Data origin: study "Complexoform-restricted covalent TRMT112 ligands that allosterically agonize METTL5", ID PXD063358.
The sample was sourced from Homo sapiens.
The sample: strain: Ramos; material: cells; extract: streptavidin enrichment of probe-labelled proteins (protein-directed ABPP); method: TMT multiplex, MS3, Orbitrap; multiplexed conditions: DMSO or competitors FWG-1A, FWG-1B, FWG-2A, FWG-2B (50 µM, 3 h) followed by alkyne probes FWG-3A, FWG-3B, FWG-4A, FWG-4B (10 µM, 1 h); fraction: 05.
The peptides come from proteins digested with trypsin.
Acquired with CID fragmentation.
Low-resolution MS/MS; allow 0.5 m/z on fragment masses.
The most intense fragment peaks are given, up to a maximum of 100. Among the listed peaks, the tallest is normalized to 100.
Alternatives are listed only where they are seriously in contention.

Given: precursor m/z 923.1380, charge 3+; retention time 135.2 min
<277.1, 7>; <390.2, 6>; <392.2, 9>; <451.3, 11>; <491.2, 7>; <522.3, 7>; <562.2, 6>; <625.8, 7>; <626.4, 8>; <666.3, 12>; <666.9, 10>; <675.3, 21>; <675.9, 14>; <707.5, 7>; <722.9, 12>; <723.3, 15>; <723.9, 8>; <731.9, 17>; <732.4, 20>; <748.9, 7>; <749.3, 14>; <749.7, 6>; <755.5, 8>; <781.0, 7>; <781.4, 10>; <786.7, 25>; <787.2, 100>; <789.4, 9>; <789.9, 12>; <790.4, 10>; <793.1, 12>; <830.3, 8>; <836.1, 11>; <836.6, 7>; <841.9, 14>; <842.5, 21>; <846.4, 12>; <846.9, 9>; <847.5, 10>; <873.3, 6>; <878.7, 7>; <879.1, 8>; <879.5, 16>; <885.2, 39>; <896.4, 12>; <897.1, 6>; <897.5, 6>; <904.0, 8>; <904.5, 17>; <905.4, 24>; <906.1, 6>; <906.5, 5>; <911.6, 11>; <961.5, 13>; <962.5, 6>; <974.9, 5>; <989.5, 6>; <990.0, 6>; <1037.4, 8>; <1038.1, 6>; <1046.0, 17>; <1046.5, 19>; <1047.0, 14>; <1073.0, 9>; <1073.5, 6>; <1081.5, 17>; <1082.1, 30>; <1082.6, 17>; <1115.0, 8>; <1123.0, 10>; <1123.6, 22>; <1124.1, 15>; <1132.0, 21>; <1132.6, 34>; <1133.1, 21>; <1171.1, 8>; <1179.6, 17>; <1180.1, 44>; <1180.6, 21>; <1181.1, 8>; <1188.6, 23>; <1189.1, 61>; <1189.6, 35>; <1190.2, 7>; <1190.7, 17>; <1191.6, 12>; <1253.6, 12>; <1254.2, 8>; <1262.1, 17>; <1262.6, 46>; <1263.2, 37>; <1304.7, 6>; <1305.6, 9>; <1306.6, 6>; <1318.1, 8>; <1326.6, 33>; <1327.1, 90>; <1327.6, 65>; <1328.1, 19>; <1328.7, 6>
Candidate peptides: {"TK[TMTpro]PM[Oxidation]LETEVLDNDGGGLATIFEP": "very strong, 99%"}
Formula: C115[13C]7H196N26[15N]2O42S | Calculated monoisotopic mass: 2766.3958 Da | Mass error: -1.3 ppm | Matched intensity: 27% | Backbone bonds with an ion: 14 of 22 | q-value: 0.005 | Protein: Exportin-5 (XPO5, Q9HAV4) | Species: Homo sapiens | Neutral mass: 2766.392 Da | Order not fixed by the main ion series: T1-E8
Peak identities: y3 at 392.2 | b8(2+) at 625.8 | b9(2+) at 675.3 | b10(2+) at 731.9 | b11(2+) at 789.9 | y7 at 790.4 | b12(2+) at 846.4 | b13(2+) at 904.0 | y9 at 904.5 | y10 at 961.5 | y10 13C at 962.5 | b16(2+) at 989.5 | b17(2+) at 1046.5 | b18(2+) at 1082.1 | b19(2+) at 1132.6 | b20(2+) at 1189.1 | b21(2+) at 1262.6 | y13 at 1305.6 | y13 13C at 1306.6 | b22(2+) at 1327.1